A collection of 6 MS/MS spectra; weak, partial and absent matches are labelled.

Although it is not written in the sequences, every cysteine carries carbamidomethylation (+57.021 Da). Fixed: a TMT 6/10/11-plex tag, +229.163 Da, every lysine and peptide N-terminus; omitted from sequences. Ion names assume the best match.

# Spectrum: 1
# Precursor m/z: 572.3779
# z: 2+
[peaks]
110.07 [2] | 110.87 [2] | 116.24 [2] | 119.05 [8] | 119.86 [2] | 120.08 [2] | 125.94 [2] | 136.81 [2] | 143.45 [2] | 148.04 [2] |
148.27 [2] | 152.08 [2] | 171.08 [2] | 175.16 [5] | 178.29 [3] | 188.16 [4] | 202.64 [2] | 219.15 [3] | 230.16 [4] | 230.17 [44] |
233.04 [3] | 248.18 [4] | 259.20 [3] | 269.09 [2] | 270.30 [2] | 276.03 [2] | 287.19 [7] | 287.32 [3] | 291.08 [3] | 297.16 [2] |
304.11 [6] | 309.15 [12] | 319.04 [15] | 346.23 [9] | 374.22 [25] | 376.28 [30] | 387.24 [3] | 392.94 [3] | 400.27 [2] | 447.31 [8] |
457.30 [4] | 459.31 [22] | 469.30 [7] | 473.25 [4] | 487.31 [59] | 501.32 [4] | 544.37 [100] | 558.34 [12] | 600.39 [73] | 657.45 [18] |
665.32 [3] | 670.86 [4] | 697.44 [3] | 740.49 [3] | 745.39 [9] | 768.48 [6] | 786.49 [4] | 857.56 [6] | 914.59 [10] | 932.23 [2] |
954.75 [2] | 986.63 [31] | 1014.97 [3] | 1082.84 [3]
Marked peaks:
230.17 → tag ion
259.20 → a1
287.19 → b1
346.23 → a2
374.22 → b2
376.28 → y1
447.31 → y2
459.31 → a3
469.30 → b3-H2O
487.31 → b3
544.37 → y3
600.39 → b4
657.45 → y4
697.44 → b5
740.49 → a6
768.48 → b6
857.56 → y6
Peptide call: GSLLPAK, firm, 98%
Mods: only the fixed ones; Cleavages seen: 6 of 6

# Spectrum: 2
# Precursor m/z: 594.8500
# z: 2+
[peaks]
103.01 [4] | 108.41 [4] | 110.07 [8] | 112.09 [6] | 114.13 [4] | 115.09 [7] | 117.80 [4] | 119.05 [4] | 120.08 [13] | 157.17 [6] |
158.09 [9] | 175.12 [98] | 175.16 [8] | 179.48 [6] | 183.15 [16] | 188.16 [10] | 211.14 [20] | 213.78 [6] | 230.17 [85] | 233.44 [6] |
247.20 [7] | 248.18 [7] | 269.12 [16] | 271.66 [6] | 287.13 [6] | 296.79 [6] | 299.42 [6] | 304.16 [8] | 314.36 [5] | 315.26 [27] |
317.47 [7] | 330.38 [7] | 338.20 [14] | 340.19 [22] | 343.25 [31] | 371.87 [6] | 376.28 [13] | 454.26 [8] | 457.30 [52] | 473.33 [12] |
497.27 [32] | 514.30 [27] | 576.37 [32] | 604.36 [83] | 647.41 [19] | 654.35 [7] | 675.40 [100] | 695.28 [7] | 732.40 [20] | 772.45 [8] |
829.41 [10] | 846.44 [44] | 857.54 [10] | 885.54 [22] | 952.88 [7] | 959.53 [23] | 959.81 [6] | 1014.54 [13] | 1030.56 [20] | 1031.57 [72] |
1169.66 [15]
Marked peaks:
112.09 → imm. R-NH3
120.08 → imm. F
158.09 → y1-NH3
175.12 → y1
183.15 → int(PL-CO)
211.14 → int(PL)
230.17 → tag ion
287.13 → y2-NH3
304.16 → y2
315.26 → a1
340.19 → int(PLE)
343.25 → b1
457.30 → b2
497.27 → y4-NH3
514.30 → y4
576.37 → a3
604.36 → b3
647.41 → a4
675.40 → b4
732.40 → y6
772.45 → b5
829.41 → y7-NH3
846.44 → y7
857.54 → a6
885.54 → b6
Peptide call: LNFAPLER, firm, 99%
Mods: only the fixed ones; Cleavages seen: 7 of 7; Protein: Nardilysin (Nrdc, Q8BHG1); Position in protein: 892-899; Organism: Mus musculus

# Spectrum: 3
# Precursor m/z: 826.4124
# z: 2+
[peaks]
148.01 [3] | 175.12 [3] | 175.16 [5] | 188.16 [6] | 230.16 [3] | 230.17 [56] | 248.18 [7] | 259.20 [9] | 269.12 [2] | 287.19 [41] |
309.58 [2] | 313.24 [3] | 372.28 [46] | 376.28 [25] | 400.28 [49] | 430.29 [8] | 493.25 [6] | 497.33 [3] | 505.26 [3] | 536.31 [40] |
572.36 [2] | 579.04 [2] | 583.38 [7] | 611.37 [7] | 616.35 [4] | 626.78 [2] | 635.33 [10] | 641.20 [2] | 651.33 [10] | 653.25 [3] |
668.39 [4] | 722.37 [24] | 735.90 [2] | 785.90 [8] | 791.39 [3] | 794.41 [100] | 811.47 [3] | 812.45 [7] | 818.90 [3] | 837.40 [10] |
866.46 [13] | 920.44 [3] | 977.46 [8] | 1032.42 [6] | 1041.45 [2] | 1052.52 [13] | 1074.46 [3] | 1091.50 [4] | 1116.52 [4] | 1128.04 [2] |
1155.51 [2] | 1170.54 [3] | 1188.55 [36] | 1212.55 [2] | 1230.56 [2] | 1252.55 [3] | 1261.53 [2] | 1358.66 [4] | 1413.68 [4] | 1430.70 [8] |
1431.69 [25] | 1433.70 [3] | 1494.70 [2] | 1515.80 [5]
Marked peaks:
230.17 → tag ion
259.20 → a1
269.12 → int(PNG)
287.19 → b1
372.28 → a2
376.28 → y1
400.28 → b2
497.33 → b3
536.31 → y2
583.38 → a4
611.37 → b4
626.78 → y9^2+
651.33 → y3
668.39 → b5
722.37 → y4
794.41 → prec-CH4SO^2+
837.40 → y5
866.46 → b7-CH4SO
920.44 → y6-CH4SO
977.46 → y7-CH4SO
1041.45 → y7
1052.52 → b9-CH4SO
1091.50 → y8-CH4SO
1116.52 → b9
1188.55 → y9-CH4SO
1212.55 → b10-CH4SO
1252.55 → y9
Peptide call: GLPNGM(ox)DADCK, firm, 99%
Mods: oxidation on M6; Cleavages seen: 10 of 10; Protein: Pumilio homolog 2 (Pum2, Q80U58); Position in protein: 159-169; Organism: Mus musculus

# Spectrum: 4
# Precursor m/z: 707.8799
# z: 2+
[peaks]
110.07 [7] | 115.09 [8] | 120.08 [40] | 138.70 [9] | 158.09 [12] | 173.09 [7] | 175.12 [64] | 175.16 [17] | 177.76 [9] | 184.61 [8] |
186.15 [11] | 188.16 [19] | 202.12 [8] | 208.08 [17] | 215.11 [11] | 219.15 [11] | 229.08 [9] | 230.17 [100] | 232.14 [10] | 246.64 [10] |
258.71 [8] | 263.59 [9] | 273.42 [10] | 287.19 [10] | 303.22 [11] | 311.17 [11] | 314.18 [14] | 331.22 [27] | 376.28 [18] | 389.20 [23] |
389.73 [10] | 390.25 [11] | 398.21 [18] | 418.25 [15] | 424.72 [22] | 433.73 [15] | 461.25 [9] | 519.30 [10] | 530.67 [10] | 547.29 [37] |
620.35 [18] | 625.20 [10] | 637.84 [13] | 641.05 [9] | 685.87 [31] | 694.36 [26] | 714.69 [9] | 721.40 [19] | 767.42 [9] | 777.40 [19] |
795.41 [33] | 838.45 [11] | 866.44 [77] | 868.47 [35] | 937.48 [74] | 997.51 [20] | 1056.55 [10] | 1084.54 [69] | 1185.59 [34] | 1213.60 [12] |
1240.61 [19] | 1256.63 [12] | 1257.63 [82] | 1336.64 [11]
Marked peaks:
120.08 → imm. F
158.09 → y1-NH3
173.09 → int(TA)
175.12 → y1
215.11 → y2-NH3
230.17 → tag ion
232.14 → y2
303.22 → a1
314.18 → y3-NH3
331.22 → b1
390.25 → a2
418.25 → b2
461.25 → y4-NH3
519.30 → a3
547.29 → b3
620.35 → y6
694.36 → b4
721.40 → y7
767.42 → a5
777.40 → b5-H2O
795.41 → b5
838.45 → a6
866.44 → b6
868.47 → y8
937.48 → b7
997.51 → y9
1084.54 → b8
Peptide call: TSEFTAAFVGR, firm, 99%
Mods: only the fixed ones; Cleavages seen: 10 of 10; Protein: Importin-9 (Ipo9, Q91YE6); Position in protein: 755-765; Organism: Mus musculus

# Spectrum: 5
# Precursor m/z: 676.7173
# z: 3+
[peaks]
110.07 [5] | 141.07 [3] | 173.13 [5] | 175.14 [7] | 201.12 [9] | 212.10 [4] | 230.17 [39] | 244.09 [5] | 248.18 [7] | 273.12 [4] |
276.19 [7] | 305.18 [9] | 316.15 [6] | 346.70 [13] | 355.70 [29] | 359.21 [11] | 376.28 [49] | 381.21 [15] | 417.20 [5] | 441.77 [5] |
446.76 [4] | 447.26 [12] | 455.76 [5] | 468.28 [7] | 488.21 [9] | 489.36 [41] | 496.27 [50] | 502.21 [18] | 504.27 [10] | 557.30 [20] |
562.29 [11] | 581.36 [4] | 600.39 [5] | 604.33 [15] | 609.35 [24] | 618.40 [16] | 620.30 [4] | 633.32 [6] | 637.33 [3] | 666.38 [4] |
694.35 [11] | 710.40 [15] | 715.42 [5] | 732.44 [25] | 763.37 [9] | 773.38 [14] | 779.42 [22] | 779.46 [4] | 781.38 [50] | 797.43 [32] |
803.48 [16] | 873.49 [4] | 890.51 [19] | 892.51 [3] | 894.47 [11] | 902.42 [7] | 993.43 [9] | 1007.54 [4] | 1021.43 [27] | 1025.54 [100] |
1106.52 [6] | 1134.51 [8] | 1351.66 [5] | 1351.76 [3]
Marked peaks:
110.07 → imm. H
173.13 → int(SL-CO)
201.12 → int(SL)
230.17 → tag ion
244.09 → int(NE)
273.12 → int(SAN)
305.18 → b3^2+
316.15 → int(SLD)
346.70 → b4-H2O^2+
355.70 → b4^2+
359.21 → b1
376.28 → y1
417.20 → int(TSLD)
446.76 → b6-H2O^2+
455.76 → b6^2+
468.28 → a2
489.36 → y2
496.27 → b2
504.27 → b7-H2O^2+
581.36 → a3
600.39 → y3-H2O
604.33 → b9-H2O^2+
609.35 → b3
618.40 → y3
710.40 → b4
715.42 → y4-NH3
732.44 → y4
779.42 → b5-H2O
797.43 → b5
803.48 → y5
873.49 → y6-NH3
890.51 → y6
892.51 → b6-H2O
1007.54 → b7-H2O
1025.54 → b7
Peptide call: EHITSLDLSANELK, firm, 99%
Mods: only the fixed ones; Cleavages seen: 13 of 13; Protein: Leucine-rich repeat serine/threonine-protein kinase 2 (Lrrk2, Q5S006); Position in protein: 982-995; Organism: Mus musculus

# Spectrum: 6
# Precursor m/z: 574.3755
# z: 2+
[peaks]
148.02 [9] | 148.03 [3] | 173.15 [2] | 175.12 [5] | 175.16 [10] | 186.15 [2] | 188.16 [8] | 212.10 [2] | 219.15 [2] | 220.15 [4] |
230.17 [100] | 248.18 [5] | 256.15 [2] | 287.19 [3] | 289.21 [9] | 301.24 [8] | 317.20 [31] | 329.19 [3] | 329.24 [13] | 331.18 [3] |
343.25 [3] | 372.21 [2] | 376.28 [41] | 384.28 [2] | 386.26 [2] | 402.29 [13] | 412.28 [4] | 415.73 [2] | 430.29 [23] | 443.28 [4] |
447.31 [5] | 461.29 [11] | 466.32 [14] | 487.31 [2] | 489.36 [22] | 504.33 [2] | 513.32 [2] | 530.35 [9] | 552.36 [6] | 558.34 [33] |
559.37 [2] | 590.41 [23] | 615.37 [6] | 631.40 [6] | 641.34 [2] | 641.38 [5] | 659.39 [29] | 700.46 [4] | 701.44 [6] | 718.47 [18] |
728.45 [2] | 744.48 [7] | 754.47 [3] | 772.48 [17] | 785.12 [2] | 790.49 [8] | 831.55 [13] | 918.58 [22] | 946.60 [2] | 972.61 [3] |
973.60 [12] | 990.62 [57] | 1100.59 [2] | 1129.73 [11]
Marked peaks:
230.17 → tag ion
289.21 → a1
317.20 → b1
376.28 → y1
402.29 → a2
412.28 → b2-H2O
430.29 → b2
487.31 → b3
489.36 → y2
530.35 → a4
558.34 → b4
590.41 → y3
631.40 → a5
641.38 → b5-H2O
659.39 → b5
700.46 → y5-H2O
701.44 → y5-NH3
718.47 → y5
744.48 → a6
754.47 → b6-H2O
772.48 → b6
831.55 → y6
Peptide call: SLGATLK, tentative, 50%; SLGATIK, tentative, 50%
I/L variants: identical fragment masses.

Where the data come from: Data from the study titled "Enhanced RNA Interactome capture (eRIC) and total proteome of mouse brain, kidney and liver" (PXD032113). The sample analysed here came from Mus musculus. Ex vivo enhanced RNA interactome capture (eRIC) was used to define the RNA-bound proteomes of mouse brain, kidney and liver, comparing UV-crosslinked organ cryosections with non-crosslinked controls and with the total proteome input. Cleavage enzyme: trypsin. Source instrument: Orbitrap Fusion Lumos.